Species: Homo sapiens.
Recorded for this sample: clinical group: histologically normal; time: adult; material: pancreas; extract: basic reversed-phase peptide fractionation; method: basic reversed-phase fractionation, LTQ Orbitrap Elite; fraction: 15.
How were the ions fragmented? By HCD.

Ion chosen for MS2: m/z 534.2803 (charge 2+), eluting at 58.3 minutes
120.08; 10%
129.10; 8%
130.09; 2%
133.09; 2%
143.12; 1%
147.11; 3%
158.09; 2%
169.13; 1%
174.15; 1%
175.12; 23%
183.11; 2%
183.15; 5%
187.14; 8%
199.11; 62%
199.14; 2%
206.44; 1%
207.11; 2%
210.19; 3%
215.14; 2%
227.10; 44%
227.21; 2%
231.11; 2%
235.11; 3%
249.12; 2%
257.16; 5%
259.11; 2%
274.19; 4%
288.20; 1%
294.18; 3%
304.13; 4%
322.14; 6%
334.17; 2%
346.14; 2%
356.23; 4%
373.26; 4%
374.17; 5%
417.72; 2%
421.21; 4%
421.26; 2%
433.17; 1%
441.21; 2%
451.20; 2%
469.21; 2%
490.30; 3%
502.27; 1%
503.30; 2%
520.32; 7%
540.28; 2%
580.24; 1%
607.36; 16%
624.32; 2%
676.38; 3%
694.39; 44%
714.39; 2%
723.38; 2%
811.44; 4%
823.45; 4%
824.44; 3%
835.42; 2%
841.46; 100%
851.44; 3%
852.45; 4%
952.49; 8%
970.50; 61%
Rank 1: PEFSSFVVR
Probability correct: 99%
Other contenders: none
PTMs: none; Calculated monoisotopic mass: 1066.5447 Da; Explained intensity: 83%; Backbone bonds with an ion: 8 of 8; Source protein: Aspartate--tRNA ligase, mitochondrial (DARS2, Q6PI48); Position in protein: 42-50; Taxon: Homo sapiens
Assigned peaks: {"175.12": "y1", "274.19": "y2", "373.26": "y3", "520.32": "y4", "607.36": "y5", "694.39": "y6", "841.46": "y7", "970.50": "y8", "227.10": "b2", "374.17": "b3", "158.09": "y1-NH3", "257.16": "y2-NH3", "356.23": "y3-NH3", "503.30": "y4-NH3", "676.38": "y6-H2O", "823.45": "y7-H2O", "824.44": "y7-NH3", "952.49": "y8-H2O", "199.11": "a2", "199.14": "int. VV", "207.11": "int. FS-CO", "235.11": "int. FS", "304.13": "int. FSS-H2O", "322.14": "int. FSS", "334.17": "int. SFV", "421.21": "int. SSFV", "469.21": "int. FSSF", "120.08": "immonium F"}